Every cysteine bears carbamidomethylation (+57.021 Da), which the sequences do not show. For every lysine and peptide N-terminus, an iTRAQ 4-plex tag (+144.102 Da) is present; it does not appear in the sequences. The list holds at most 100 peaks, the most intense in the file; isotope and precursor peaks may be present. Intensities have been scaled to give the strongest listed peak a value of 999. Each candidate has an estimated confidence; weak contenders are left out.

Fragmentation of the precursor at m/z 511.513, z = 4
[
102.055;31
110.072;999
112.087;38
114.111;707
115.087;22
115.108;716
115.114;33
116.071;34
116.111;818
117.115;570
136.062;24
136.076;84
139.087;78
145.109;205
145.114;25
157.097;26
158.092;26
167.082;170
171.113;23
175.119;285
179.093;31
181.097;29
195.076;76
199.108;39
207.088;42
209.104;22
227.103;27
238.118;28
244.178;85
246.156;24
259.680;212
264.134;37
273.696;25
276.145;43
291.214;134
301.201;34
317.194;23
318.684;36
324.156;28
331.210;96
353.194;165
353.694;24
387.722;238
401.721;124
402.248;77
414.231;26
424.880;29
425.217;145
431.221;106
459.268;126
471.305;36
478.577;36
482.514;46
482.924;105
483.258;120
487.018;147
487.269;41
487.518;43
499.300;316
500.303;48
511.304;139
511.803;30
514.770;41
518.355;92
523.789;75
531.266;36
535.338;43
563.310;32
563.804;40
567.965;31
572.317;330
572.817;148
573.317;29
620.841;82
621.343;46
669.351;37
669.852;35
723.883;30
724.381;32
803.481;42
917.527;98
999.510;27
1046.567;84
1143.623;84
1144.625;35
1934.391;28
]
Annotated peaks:
* 110.072 = imm(H)
* 116.111 = reporter
* 115.108 = reporter
* 114.111 = reporter
* 117.115 = reporter
* 572.317 = y9++
* 499.300 = b4
* 175.119 = y1
* 259.680 = y3++
* 145.109 = whole tag
* 353.194 = b6-H3PO4++
* 572.817 = y9++ M+1
* 487.018 = precursor-H3PO4++++
* 459.268 = y7++
* 401.721 = b7-H3PO4++
* 917.527 = y7
* 331.210 = b2
* 518.355 = y3
* 244.178 = b1
* 1143.623 = y9
* 1046.567 = y8
* 620.841 = y10++
* 402.248 = y6++
* 523.789 = y8++
* 500.303 = b4 M+1
* 621.343 = y10++ M+1
* 487.518 = precursor-H3PO4++++ M+2
* 803.481 = y6
* 514.770 = b9-H3PO4++
* 487.269 = precursor-H3PO4++++ M+1
* 563.804 = y9-NH3++
* 199.108 = internal PE-CO
* 112.087 = imm(R-NH3)
* 471.305 = a4
* 318.684 = b5++
* 1144.625 = y9 M+1
* 115.114 = reporter
* 563.310 = y9-H2O++
* 724.381 = y12-H3PO4++ M+1
* 102.055 = imm(E)
* 723.883 = y12-H3PO4++
* 573.317 = y9++ M+2
* 324.156 = internal PPE
* 227.103 = internal PE
* 414.231 = y10+++
* 158.092 = y1-NH3
* 246.156 = y2
* 353.694 = b6-H3PO4++ M+1
* 317.194 = y4++
* 171.113 = internal GL
* 209.104 = internal AH
Assignment: VSPAHS(ph)PPENGLDKAR
ID confidence: 99%
Alternative assignments: nothing close
Chemical formula: C79[13C]6H140N25[15N]2O29P
Calculated monoisotopic mass: 2042.0190 Da
Taxon: Mus musculus

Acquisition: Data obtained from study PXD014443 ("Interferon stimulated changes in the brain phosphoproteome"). The material is from Mus musculus. Digestion was done with trypsin. Mass spectrometer used: Q Exactive.